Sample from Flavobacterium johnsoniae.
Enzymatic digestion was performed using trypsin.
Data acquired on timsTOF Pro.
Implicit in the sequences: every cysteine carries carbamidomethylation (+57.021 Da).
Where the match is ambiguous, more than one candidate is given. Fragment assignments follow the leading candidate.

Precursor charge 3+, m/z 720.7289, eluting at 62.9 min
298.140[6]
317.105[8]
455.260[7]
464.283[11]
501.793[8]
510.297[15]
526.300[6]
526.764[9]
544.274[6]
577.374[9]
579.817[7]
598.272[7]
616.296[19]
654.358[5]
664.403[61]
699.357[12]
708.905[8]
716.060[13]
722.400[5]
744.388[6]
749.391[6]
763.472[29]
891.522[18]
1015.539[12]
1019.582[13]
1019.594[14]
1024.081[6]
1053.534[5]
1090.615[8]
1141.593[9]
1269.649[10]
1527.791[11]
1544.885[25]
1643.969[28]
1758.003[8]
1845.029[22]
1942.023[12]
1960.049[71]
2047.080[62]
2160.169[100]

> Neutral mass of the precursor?
It comes to 2159.165 Da, via (m/z − 1.00728) × 3.

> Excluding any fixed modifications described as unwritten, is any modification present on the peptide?
No reportable modification.

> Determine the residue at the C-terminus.
Lysine (K).

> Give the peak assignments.
464.283 (y4), 577.374 (y5), 664.403 (y6), 763.472 (y7), 891.522 (y8), 1019.594 (y9), 510.297 (y9^2), 1090.615 (y10), 708.905 (y13^2), 1544.885 (y14), 1643.969 (y15), 1758.003 (y16), 1845.029 (y17), 1960.049 (y18), 2047.080 (y19), 616.296 (b6), 744.388 (b7), 1141.593 (b11), 1269.649 (b12), 699.357 (b13^2), 501.793 (y9-17^2), 1942.023 (y18-18), 1015.539 (y19-17^2), 298.140 (b3-18), 598.272 (b6-18), 1053.534 (b10-17), 526.764 (b10-18^2), 2160.169 (precursor), 455.260 (int KPQT)

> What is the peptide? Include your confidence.
#1 LSDSNVKPQTAQQVSLGLFK (confident)

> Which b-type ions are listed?
b6, b7, b11, b12 and b13.

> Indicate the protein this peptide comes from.
TonB-dependent receptor, plug (Fjoh_1438, A5FJZ8), residues 684 to 703.

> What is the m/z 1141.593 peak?
The annotation at m/z 1141.593 is b11, which stands for the first 11 residues (LSDSNVKPQTA), charge 1+.